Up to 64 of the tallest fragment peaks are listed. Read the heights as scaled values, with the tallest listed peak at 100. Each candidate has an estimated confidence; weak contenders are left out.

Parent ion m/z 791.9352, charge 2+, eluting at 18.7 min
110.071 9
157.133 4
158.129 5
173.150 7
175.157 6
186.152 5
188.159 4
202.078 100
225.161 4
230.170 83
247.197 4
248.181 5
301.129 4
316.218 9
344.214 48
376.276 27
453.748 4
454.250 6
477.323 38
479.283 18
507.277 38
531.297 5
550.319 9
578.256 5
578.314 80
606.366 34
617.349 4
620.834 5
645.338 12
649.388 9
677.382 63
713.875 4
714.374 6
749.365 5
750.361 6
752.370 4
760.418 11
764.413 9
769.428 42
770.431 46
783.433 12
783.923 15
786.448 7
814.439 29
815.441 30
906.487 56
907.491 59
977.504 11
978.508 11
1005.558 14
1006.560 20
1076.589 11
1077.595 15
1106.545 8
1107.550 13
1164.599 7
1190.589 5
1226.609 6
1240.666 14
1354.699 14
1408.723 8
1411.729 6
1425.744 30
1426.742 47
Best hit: [+229.1629]-NYAVHYETK[+229.1629], probability 99%
Mods: a TMT 6/10/11-plex tag on the N-terminus and a TMT 6/10/11-plex tag on K9
Molecular formula: C67[13C]8H113N15[15N]2O20
Monoisotopic mass: 1581.8557 Da
Intensity explained: 62%
Bond coverage: 8 of 8
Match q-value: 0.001
Observed mass: 1581.856 Da
Labelled peaks: 230.170 (intact tag), 578.314 (b3), 677.382 (b4), 907.491 (y5 M+1), 906.487 (y5), 344.214 (b1), 769.428 (y4), 477.323 (y2), 507.277 (b2), 606.366 (y3), 815.441 (b5 M+1), 814.439 (b5), 376.276 (y1), 479.283 (a2), 1077.595 (y7 M+1), 1005.558 (y6), 978.508 (b6 M+1), 977.504 (b6), 1076.589 (y7), 550.319 (a3), 316.218 (a1), 649.388 (a4), 110.071 (Imm-H), 1106.545 (b7), 786.448 (a5), 301.129 (HY internal), 453.748 (y5++)

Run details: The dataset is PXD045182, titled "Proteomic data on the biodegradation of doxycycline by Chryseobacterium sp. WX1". Species sampled: Chryseobacterium sp. P567. The sample: strain: WX1; material: cells; time: 24 h; medium: doxycycline degradation medium. Digestion enzyme: trypsin. Acquired on Orbitrap Exploris 480 with HCD.